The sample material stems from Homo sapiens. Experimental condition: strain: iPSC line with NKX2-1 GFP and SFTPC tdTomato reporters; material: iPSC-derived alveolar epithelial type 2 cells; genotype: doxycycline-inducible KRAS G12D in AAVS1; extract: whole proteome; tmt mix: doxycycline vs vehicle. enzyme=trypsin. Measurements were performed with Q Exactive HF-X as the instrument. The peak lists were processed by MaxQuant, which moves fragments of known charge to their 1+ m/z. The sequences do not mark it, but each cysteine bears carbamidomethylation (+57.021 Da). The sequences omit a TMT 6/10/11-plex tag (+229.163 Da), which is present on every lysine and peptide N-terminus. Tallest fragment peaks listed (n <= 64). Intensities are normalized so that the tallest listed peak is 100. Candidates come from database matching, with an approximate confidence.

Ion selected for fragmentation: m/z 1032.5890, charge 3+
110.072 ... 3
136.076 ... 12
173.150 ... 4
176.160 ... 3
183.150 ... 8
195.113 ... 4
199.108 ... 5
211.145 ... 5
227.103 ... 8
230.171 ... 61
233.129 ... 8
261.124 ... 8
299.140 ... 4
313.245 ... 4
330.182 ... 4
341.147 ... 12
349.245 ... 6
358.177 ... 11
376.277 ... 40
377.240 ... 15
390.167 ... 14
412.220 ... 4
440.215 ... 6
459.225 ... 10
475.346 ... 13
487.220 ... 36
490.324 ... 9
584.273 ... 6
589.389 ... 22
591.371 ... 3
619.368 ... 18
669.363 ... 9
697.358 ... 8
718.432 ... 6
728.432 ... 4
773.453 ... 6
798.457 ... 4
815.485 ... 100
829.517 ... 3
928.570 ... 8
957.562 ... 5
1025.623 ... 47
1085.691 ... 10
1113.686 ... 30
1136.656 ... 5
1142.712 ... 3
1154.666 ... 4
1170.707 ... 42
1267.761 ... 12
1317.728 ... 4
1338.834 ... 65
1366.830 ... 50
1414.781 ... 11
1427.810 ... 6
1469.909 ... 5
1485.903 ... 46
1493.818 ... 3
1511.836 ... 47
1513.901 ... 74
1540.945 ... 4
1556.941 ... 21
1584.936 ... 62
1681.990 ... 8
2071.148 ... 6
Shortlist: {"FLEHKGPVFAPPYEPLPENVK": "almost certain"}
Molecular formula: C140[13C]12H230N29[15N]3O36
Error: -0.4 ppm
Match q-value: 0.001
Protein: DNA topoisomerase 1 (TOP1, P11387)
Protein's organism: Homo sapiens
Peak labels: 110.072 -> imm. H, 136.076 -> imm. Y, 183.150 -> internal-PL-CO, 195.113 -> internal-PP, 199.108 -> internal-EP-CO, 211.145 -> internal-PL, 227.103 -> internal-EP, 230.171 -> tag ion, 233.129 -> internal-PY-CO, 261.124 -> internal-PY, 341.147 -> internal-PEN, 349.245 -> a1, 358.177 -> internal-PPY, 376.277 -> y1, 377.240 -> b1, 390.167 -> internal-PYE, 440.215 -> internal-PENV, 475.346 -> y2, 487.220 -> internal-PPYE, 490.324 -> b2, 584.273 -> internal-PPYEP, 589.389 -> y3, 591.371 -> a3, 619.368 -> b3, 697.358 -> internal-PPYEPL, 718.432 -> y4, 798.457 -> y5-NH3, 815.485 -> y5, 928.570 -> y6, 1025.623 -> y7, 1085.691 -> a5, 1113.686 -> b5, 1136.656 -> y8-H2O, 1142.712 -> a6, 1154.666 -> y8, 1170.707 -> b6, 1267.761 -> b7, 1317.728 -> y9, 1338.834 -> a8, 1366.830 -> b8, 1414.781 -> y10, 1485.903 -> a9, 1493.818 -> y11-H2O, 1511.836 -> y11, 1513.901 -> b9, 1556.941 -> a10, 1584.936 -> b10, 1681.990 -> b11, 2071.148 -> b14